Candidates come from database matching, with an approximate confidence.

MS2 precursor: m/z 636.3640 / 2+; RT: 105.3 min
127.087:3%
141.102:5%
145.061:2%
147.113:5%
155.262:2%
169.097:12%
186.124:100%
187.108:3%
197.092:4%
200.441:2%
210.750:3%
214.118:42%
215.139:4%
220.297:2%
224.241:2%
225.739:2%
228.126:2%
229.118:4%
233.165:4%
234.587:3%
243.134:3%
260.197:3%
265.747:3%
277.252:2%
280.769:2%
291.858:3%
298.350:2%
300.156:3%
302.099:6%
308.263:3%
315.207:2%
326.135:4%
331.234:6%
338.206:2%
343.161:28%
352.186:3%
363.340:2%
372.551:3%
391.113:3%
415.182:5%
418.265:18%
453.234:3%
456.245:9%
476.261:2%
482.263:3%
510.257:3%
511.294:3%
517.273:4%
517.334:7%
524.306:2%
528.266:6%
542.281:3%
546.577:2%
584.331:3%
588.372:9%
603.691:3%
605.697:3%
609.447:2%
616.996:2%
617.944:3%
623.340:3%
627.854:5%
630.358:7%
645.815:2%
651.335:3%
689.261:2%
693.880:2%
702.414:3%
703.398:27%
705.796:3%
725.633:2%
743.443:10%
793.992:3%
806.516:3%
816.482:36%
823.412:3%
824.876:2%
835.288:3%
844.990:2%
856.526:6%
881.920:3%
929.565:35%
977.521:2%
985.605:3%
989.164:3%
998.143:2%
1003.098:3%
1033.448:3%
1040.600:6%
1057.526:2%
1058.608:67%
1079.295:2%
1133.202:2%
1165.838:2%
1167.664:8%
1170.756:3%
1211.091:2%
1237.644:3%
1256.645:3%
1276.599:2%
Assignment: NVELLDAVSALK
Posterior probability: 99%
Formula: C56H98N14O19; Mass error: +0.1 ppm; Bond coverage: 10 of 11; Protein match: Uncharacterized protein (CHLRE_01g061077v5, A8JCS8); Location: 90-101; Organism: Chlamydomonas reinhardtii; Neutral mass: 1270.713 Da; Residues the ladder does not order: N1-V2
Marked peaks: 147.11 (y1); 260.20 (y2); 331.23 (y3); 418.27 (y4); 517.33 (y5); 588.37 (y6); 703.40 (y7); 816.48 (y8); 929.57 (y9); 1058.61 (y10); 214.12 (b2); 343.16 (b3); 456.25 (b4); 1040.60 (y10-H2O); 197.09 (b2-NH3); 326.14 (b3-NH3); 186.12 (a2); 627.85 (precursor-NH3++); 169.10 (internal VS-H2O); 187.11 (internal VS); 215.14 (internal EL-CO); 229.12 (internal VE); 243.13 (internal EL); 300.16 (internal LDA)

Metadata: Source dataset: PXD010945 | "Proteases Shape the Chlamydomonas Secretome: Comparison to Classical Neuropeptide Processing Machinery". Species: Chlamydomonas reinhardtii. Recorded for this sample: material: soluble secretome of mating gametes; extract: SDS-PAGE gel slice, tryptic digest. Protease used: trypsin. Tandem mass spectra were obtained on Orbitrap Fusion.